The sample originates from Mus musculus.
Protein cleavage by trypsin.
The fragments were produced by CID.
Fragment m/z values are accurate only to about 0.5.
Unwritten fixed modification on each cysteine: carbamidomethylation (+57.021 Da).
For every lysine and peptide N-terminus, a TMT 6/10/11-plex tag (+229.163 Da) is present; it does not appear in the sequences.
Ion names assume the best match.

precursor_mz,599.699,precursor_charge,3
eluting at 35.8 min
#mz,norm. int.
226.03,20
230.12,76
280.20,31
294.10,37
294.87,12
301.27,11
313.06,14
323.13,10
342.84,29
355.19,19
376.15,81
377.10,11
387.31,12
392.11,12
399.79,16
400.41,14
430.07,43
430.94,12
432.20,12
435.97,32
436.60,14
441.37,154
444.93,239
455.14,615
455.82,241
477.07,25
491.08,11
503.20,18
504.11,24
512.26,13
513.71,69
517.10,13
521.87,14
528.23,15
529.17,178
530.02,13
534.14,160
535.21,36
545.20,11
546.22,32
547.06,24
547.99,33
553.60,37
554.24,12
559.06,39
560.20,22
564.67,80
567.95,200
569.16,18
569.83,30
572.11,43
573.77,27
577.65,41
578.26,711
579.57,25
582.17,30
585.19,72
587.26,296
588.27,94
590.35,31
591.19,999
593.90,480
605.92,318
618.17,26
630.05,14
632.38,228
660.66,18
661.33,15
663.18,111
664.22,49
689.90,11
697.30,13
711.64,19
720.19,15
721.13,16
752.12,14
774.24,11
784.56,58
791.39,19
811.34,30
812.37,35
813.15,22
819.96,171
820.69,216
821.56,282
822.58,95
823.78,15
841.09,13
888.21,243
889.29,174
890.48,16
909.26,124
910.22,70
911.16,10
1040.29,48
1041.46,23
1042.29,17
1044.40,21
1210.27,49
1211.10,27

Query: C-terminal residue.
Lysine, symbol K.

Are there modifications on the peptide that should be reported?
No modification to report.

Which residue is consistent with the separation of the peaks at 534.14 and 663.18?
They sit 129.04 apart, and that matches glutamate (E) (residue mass 129.04).

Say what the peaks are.
376.15 is y1, 477.07 is y2, 534.14 is y3, 663.18 is y4, 888.21 is y6, 444.93 is y6++, 605.92 is y9++, 587.26 is b1, 294.10 is b1++, 455.14 is b4++, 567.95 is b6++, 632.38 is b7++, 593.90 is precursor-H2O+++, 377.10 is y1 13C, 535.21 is y3 13C, 588.27 is b1 13C, 664.22 is y4 13C, 889.29 is y6 13C

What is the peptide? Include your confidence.
KPPQPQEGTK
Certainty: very strong, 99%

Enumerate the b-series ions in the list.
b1, b4, b6 and b7.

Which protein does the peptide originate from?
Testis-expressed protein 2 (Tex2, Q6ZPJ0), residues 671 to 680.

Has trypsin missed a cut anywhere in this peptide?
Missed sites: 0.

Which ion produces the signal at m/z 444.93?
m/z 444.93 is identified as y6++, representing the last 6 residues (PQEGTK), charge 2+.